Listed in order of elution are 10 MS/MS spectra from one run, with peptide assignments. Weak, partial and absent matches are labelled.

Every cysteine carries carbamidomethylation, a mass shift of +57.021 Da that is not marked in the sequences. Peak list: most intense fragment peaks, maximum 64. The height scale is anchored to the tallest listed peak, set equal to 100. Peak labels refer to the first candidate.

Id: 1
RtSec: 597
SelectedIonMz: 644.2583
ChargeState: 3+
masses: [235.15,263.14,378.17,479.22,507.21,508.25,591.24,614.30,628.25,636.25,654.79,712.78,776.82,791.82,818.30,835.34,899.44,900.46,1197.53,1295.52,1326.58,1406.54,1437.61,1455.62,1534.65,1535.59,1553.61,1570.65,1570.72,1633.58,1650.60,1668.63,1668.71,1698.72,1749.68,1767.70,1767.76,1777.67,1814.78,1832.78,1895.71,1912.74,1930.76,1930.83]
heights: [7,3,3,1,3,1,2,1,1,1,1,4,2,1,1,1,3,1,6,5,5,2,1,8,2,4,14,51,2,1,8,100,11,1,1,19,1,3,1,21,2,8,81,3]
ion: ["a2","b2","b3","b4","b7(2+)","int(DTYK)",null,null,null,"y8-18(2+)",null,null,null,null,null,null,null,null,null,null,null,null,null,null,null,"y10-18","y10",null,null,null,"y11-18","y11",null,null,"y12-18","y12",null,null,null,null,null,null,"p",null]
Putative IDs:
- YVDTYKY[+79.9663]LEEEY[+79.9663]R 0.65
- YVDTY[+79.9663]KYLEEEY[+79.9663]R 0.10
- YVDTY[+79.9663]KY[+79.9663]LEEEYR 0.10
The site of the modification is ambiguous.
Protein match: Lysosomal-trafficking regulator (LYST, Q99698)

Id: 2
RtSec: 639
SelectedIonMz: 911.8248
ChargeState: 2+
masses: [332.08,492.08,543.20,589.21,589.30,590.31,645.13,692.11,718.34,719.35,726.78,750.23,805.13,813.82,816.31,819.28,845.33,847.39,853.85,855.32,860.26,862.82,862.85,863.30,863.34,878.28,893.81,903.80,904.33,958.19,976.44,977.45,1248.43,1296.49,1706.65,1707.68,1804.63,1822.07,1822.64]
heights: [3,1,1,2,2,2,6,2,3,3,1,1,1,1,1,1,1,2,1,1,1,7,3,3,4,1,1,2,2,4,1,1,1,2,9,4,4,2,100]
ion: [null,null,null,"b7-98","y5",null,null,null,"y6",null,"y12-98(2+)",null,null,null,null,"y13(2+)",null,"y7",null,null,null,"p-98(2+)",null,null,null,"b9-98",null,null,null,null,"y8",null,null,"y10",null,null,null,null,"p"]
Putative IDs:
- GGASSS[+79.9663]CCEEEQTQGR 0.45
- GGASS[+79.9663]SCCEEEQTQGR 0.35
- GGAS[+79.9663]SSCCEEEQTQGR 0.05
The site of the modification is ambiguous.
Protein match: 18S rRNA aminocarboxypropyltransferase (TSR3, Q9UJK0)

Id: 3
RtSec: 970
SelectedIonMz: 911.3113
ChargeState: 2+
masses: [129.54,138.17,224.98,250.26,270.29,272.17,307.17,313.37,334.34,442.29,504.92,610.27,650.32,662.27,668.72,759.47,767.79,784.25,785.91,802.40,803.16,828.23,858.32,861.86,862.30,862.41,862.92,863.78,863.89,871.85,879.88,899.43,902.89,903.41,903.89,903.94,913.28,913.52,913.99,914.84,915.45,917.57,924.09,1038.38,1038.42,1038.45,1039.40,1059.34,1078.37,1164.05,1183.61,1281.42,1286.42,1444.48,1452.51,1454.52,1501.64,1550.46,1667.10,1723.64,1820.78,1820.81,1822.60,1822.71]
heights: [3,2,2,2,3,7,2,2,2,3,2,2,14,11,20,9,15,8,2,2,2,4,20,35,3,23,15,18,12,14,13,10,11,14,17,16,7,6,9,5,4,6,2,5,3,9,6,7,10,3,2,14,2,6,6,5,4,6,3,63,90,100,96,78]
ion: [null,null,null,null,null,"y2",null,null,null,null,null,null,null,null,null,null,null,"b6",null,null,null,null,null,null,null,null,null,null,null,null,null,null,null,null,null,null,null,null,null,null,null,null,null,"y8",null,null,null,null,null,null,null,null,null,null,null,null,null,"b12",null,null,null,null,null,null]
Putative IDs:
- GDQCCYS[+79.9663]HS[+79.9663]PPTPR 0.30
- GDQCCYSHS[+79.9663]PPT[+79.9663]PR 0.10
- GDQCCY[+79.9663]SHS[+79.9663]PPTPR 0.10
The site of the modification is ambiguous.

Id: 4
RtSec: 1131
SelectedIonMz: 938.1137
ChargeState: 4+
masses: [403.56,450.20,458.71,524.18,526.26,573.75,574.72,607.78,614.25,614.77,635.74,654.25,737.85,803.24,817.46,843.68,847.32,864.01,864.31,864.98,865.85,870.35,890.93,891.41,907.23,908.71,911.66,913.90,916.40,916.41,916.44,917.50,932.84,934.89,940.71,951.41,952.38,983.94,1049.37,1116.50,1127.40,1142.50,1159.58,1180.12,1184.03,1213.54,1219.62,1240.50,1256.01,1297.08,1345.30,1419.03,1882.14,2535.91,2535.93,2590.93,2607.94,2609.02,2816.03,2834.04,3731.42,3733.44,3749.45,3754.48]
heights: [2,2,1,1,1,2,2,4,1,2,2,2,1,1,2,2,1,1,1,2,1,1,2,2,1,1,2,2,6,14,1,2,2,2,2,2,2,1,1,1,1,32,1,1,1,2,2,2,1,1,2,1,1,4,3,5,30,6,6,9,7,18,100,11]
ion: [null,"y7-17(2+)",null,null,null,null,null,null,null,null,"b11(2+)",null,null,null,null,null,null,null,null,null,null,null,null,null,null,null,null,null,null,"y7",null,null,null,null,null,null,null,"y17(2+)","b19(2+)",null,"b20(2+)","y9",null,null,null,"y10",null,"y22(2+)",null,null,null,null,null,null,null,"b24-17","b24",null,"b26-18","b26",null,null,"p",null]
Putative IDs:
- QRSDDES[+79.9663]PSTSSGS[+79.9663]SDADQRDPAAPEPEEQEER 0.10
- QRSDDES[+79.9663]PSTSSGSS[+79.9663]DADQRDPAAPEPEEQEER 0.10
- QRSDDES[+79.9663]PSTSS[+79.9663]GSSDADQRDPAAPEPEEQEER 0.05
- QRS[+79.9663]DDESPSTSSGS[+79.9663]SDADQRDPAAPEPEEQEER 0.05
The site of the modification is ambiguous.

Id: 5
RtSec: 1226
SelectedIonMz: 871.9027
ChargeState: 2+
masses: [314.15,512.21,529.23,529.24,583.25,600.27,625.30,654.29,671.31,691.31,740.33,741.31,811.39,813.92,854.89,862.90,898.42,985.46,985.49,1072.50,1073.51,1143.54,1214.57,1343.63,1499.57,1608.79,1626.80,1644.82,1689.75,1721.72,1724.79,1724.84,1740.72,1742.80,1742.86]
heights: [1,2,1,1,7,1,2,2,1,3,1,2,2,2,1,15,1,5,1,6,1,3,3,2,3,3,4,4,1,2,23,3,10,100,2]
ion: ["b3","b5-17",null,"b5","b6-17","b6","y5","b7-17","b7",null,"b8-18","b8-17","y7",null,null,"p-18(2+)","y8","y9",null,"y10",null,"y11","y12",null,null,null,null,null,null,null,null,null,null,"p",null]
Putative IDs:
- QGQSQAASSSSVTS[+79.9663]PIK 0.85
- QGQSQAASSSSVT[+79.9663]SPIK 0.10
The site of the modification is ambiguous.
Precursor mass error: +1.4 ppm
Protein match: Cyclin-T2 (CCNT2, O60583)
Stretches of unproven order: Q1-Q3, S4-Q5, S11-V12, T13-K17

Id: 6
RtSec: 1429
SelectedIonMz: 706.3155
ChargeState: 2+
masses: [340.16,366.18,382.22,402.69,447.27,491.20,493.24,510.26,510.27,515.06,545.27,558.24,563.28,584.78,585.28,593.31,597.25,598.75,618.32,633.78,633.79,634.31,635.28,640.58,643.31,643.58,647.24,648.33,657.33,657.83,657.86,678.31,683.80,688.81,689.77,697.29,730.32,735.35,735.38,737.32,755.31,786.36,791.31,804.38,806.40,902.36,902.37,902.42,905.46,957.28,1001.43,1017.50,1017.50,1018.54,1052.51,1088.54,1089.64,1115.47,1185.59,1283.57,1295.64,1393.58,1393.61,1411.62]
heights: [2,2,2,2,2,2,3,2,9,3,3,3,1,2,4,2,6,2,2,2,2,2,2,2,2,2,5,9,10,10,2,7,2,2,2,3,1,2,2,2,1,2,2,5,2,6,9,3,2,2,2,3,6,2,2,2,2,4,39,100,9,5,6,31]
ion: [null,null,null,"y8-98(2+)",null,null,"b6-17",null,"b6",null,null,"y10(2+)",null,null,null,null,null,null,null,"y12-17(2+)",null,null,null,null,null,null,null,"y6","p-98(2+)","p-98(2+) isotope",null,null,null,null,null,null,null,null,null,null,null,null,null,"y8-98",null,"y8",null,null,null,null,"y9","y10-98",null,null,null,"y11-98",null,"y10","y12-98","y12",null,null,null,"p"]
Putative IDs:
- GAPANVS[+79.9663]SSDLTGR 0.90
- GAPANVSS[+79.9663]SDLTGR 0.10
The site of the modification is ambiguous.
Precursor mass error: +1.7 ppm
Protein match: Casein kinase I isoform epsilon (CSNK1E, P49674)
Stretches of unproven order: G1-A2, P3-A4, S7-S8, S9-R14

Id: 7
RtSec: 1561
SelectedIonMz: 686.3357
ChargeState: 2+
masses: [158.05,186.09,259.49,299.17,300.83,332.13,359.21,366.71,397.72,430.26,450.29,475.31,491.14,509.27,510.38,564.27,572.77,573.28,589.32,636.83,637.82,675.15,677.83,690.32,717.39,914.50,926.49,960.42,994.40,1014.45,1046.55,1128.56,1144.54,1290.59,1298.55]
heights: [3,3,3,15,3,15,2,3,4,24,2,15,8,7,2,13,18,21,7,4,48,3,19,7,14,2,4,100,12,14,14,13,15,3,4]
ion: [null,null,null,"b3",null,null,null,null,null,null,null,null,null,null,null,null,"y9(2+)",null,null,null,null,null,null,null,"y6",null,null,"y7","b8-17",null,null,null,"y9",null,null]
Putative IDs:
- LNAIY[+79.9663]QNNLTK 0.90
Precursor mass error: -2.0 ppm
Protein match: Glutathione reductase, mitochondrial (GSR, P00390)
Stretches of unproven order: L1-N2, Q6-K11

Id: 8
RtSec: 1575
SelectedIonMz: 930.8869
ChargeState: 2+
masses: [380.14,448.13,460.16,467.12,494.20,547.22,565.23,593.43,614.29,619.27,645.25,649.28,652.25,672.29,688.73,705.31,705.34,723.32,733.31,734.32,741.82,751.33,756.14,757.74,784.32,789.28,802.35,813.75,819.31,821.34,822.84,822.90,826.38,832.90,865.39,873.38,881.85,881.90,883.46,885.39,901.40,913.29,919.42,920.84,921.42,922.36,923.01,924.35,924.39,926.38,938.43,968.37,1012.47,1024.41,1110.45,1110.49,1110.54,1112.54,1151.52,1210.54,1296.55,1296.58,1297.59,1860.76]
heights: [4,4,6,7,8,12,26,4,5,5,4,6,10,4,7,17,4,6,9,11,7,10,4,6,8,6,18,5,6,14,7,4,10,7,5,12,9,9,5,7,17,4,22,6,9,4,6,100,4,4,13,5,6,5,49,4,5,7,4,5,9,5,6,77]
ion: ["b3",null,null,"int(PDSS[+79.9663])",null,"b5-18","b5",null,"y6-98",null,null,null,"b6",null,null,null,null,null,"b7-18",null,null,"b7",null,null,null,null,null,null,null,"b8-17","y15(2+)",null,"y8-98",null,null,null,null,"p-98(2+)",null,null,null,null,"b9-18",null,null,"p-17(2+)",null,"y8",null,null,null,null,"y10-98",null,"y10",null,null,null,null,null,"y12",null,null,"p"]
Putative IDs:
- TDYNASVSVPDSS[+79.9663]GPER 0.50
- TDYNASVSVPDS[+79.9663]SGPER 0.40
The site of the modification is ambiguous.
Protein match: Heterogeneous nuclear ribonucleoprotein K (HNRNPK, P61978)

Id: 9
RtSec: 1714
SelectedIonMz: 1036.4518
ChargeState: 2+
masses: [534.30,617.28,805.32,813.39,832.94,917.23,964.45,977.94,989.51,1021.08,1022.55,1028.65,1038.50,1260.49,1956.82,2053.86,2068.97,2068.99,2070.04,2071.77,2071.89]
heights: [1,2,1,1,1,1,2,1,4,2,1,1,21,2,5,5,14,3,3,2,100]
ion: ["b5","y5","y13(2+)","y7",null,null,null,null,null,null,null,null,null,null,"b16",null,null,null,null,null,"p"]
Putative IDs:
- SLYVAEY[+79.9663]HSEPVEDEKP 0.60
- SLYVAEYHS[+79.9663]EPVEDEKP 0.25
The site of the modification is ambiguous.
Protein match: Probable ATP-dependent RNA helicase DDX6 (DDX6, P26196)

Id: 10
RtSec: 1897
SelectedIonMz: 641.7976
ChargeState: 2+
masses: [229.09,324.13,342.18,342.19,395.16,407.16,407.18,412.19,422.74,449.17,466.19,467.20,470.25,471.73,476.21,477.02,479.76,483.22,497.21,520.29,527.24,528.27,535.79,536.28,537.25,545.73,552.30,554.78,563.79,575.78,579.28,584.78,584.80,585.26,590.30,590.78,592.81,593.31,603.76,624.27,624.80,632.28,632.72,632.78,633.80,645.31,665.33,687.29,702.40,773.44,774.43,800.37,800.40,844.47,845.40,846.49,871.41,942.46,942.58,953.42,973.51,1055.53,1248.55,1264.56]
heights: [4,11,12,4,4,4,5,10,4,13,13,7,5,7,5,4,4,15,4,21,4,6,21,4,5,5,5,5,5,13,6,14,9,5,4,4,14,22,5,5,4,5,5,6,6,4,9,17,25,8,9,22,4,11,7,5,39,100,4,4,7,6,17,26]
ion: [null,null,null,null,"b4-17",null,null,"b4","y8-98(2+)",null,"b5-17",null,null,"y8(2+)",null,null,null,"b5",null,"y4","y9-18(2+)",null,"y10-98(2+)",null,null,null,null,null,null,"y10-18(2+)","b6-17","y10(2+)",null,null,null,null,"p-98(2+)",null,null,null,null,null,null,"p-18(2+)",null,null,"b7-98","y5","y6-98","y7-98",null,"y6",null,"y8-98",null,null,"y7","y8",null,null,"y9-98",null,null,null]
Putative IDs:
- NPEAALS[+79.9663]PTFR 0.98
Precursor mass error: +4.0 ppm
Protein match: N(6)-adenosine-methyltransferase catalytic subunit METTL3 (METTL3, Q86U44)
Stretches of unproven order: P2-E3, P8-R11

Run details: Species sampled: Homo sapiens. Experimental condition: strain: HEK293T; material: cell lysate; extract: TiO2 phosphopeptide enrichment. The digest was prepared with trypsin.